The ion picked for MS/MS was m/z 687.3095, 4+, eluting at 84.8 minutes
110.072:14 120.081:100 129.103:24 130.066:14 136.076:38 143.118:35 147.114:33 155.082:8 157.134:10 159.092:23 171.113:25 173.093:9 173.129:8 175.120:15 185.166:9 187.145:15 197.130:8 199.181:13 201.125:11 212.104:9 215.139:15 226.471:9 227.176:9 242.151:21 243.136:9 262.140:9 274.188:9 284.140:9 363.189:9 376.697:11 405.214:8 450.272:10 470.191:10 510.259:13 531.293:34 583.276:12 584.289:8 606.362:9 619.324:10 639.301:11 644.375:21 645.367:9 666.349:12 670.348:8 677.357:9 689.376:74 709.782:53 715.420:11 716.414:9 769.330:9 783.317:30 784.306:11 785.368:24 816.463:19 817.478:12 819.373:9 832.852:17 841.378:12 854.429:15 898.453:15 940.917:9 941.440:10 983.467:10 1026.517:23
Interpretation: NPEEIPWAEAGADFVVESTGVFTDK, carrying a calcium ion in place of two protons (+37.947 Da) at an undetermined site
Probability: 40%
Runners-up: something unlisted - 60%
Observed mass: 2745.209 Da
Ions assigned: 120.08 -> imm(F) | 147.11 -> y1+ | 129.10 -> y1-H2O+ | 159.09 -> imm(W) | 854.43 -> y8+ | 510.26 -> y4+ | 583.28 -> b5+ | 666.35 -> y6+ | 983.47 -> y9+ | 470.19 -> b4+ | 262.14 -> y2+ | 363.19 -> y3+ | 173.09 -> y3-H2O++ | 212.10 -> b2+ | 940.92 -> y18++ | 405.21 -> internal TGVF

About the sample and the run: The sample was digested using trypsin. Fragmentation type: HCD.